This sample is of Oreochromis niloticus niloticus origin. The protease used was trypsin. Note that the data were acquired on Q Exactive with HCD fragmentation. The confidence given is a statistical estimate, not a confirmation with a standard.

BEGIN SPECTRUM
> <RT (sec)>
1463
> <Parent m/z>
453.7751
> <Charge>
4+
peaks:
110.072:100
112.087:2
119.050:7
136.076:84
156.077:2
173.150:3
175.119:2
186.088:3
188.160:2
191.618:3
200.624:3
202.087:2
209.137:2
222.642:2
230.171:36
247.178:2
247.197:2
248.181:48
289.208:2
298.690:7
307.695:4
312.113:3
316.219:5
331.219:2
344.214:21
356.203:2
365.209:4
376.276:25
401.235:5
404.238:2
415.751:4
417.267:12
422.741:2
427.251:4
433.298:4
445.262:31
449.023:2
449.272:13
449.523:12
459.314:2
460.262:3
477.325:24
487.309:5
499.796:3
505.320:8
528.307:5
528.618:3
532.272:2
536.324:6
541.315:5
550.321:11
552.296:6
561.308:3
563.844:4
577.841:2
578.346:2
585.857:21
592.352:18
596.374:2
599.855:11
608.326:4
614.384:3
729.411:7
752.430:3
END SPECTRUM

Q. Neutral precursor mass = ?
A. It comes to 1811.071 Da, via (m/z − 1.00728) × 4.

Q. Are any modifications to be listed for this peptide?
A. Yes. The peptide carries the following: a TMT 6/10/11-plex tag on the N-terminus and a TMT 6/10/11-plex tag on K12.

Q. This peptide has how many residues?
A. Peptide length = 12 residues.

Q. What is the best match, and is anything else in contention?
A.
- [TMT6plex]-TETIRPATVHTK[TMT6plex] - 0.99

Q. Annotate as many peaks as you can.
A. Imm-H 110.072, Imm-R-NH3 112.087, whole tag 230.171, y3-H2O^2 298.690, y3^2 307.695, b1 331.219, y1 376.276, b5^2 415.751, p-H2O^4 449.272, p-NH3^4 449.523, y2-H2O 459.314, b2 460.262, y2 477.325, b7^2 499.796, b8-H2O^2 541.315, b8^2 550.321, b3 561.308, y3-H2O 596.374, b9^2 599.855, y3 614.384

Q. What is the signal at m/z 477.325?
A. That's y2 at m/z 477.325, in other words the last 2 residues (TK), charge 1+.

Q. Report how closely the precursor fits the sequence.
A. Error +2.3 ppm vs. calculated m/z 453.7740.